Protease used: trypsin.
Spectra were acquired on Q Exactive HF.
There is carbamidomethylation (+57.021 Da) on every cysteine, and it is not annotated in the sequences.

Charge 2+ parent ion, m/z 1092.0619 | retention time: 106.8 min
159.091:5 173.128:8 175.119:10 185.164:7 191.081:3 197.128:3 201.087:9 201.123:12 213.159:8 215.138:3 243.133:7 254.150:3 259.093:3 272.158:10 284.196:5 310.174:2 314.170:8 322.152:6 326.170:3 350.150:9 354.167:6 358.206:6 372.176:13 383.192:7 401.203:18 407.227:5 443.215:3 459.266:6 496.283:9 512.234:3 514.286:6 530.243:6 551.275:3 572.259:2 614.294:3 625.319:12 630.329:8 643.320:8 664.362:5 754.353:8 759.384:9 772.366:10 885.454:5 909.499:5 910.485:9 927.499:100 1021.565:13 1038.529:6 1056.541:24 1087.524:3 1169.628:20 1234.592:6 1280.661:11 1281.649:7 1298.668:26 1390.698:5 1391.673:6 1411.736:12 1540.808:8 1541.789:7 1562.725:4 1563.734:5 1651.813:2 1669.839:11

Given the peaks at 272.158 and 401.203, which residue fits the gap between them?
Gap 129.045: glutamate (E), residue mass 129.043.

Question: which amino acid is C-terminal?
Arginine [R].

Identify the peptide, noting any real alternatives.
{"SLAEIEEIELEPSLGNGGLGR": "high, 99%"}

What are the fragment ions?
175.119 (y1) | 459.266 (y5) | 630.329 (y7) | 927.499 (y10) | 1056.541 (y11) | 1169.628 (y12) | 1298.668 (y13) | 1411.736 (y14) | 1540.808 (y15) | 1669.839 (y16) | 201.123 (b2) | 272.158 (b3) | 401.203 (b4) | 514.286 (b5) | 643.320 (b6) | 772.366 (b7) | 885.454 (b8) | 909.499 (y10-H2O) | 1038.529 (y11-H2O) | 1280.661 (y13-H2O) | 1281.649 (y13-NH3) | 1651.813 (y16-H2O) | 254.150 (b3-H2O) | 383.192 (b4-H2O) | 496.283 (b5-H2O) | 625.319 (b6-H2O) | 754.353 (b7-H2O) | 173.128 (a2) | 201.087 (int. AE) | 215.138 (int. EI-CO) | 243.133 (int. EI) | 259.093 (int. EE) | 314.170 (int. LAE) | 354.167 (int. EIE-H2O) | 372.176 (int. EIE) | 443.215 (int. AEIE)